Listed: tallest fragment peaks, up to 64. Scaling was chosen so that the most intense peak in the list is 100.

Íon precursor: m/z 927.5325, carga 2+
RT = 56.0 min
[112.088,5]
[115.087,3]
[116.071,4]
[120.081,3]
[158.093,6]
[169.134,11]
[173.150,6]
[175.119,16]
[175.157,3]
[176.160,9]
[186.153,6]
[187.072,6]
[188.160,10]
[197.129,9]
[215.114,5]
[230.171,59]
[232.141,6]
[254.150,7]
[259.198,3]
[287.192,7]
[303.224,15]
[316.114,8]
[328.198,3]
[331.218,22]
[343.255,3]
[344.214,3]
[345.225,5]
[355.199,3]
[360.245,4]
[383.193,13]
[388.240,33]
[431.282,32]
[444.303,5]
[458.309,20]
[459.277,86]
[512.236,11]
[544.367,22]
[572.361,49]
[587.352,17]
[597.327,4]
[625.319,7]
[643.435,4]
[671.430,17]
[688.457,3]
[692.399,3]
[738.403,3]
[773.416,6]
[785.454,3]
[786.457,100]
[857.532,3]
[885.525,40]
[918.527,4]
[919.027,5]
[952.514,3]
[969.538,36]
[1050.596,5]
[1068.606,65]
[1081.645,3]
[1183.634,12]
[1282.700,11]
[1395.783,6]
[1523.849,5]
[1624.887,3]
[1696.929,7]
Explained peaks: {"786.46": "b6", "459.28": "b3", "1068.61": "y10", "230.17": "whole tag", "572.36": "b4", "885.53": "b7", "969.54": "y9", "388.24": "b2", "431.28": "a3", "331.22": "b1", "544.37": "a4", "458.31": "y4", "587.35": "y5", "671.43": "b5", "175.12": "y1", "303.22": "a1", "383.19": "int PVGE", "1183.63": "y11", "1282.70": "y12", "512.24": "int PVGEE", "169.13": "int VP-28", "197.13": "int VP", "316.11": "int GEE", "625.32": "int PVGEEL", "254.15": "int PVG", "232.14": "y2", "158.09": "y1-17", "773.42": "y7", "1395.78": "y13", "187.07": "int GE", "1523.85": "y15", "215.11": "y2-17", "1050.60": "y10-18", "345.23": "y3", "919.03": "p-17(2+)", "112.09": "imm R-17", "360.25": "a2", "918.53": "p-18(2+)", "643.44": "a5", "328.20": "y3-17", "857.53": "a7", "1081.65": "b9", "952.51": "y9-17"}
Sequence: [TMT6plex]-TGAIVDVPVGEELLGR, confident, 99%
Modified residues: a TMT 6/10/11-plex tag on the N-terminus
Formula: C79[13C]4H141N20[15N]O26
Mass error: +2.3 ppm
Intensity explained: 89%
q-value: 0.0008
Protein: ATP synthase F(1) complex subunit alpha, mitochondrial (Atp5f1a, Q03265)
Observed mass: 1853.050 Da
Order taken from the database: P8-V9, G10-E11

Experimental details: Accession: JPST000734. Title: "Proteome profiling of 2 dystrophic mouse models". The sample derives from Mus musculus. The sample: strain: C57BL/6 background; material: tibialis anterior muscle; health: mixed: healthy and Duchenne muscular dystrophy models; multiplexed genotypes: wild type, mdx, mdx52 (3 mice each); fraction: IEF fraction 33. The proteins underwent trypsin digestion. Fragmentation: HCD; instrument: Q Exactive.